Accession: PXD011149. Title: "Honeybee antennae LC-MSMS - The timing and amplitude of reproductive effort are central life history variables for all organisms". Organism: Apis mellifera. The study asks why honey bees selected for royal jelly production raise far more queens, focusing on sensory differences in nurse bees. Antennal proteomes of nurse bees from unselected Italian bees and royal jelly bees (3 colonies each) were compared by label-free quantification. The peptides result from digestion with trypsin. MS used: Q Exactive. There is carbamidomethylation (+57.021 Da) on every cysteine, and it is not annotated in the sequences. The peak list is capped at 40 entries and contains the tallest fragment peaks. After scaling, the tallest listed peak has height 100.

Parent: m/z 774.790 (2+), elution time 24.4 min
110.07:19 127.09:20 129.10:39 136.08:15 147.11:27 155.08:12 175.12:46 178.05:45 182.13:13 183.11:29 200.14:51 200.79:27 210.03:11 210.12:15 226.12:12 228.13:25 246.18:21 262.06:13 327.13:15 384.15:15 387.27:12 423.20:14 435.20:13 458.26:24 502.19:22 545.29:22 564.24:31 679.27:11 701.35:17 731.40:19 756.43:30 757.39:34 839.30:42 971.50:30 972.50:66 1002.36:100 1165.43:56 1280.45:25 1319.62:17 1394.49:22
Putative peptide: GPNDYYCDEMER, probability 99%
Mods: only the fixed ones
Formula: C63H89N17O25S2
Share of listed intensity explained: 39%
Cleavages seen: 9 of 11
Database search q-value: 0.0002
From protein: T-complex protein 1 subunit alpha (409134, A0A7M7R3B6)
Location: 382-393
Protein's organism: Apis mellifera
Order not fixed by the main ion series: G1-P2, M10-E11
Interpreted peaks: 175.12 = y(1); 435.20 = y(3); 564.24 = y(4); 679.27 = y(5); 839.30 = y(6); 1002.36 = y(7); 1165.43 = y(8); 1280.45 = y(9); 1394.49 = y(10); 155.08 = b(2); 384.15 = b(4); 127.09 = a(2); 327.13 = internal PND; 136.08 = imm Y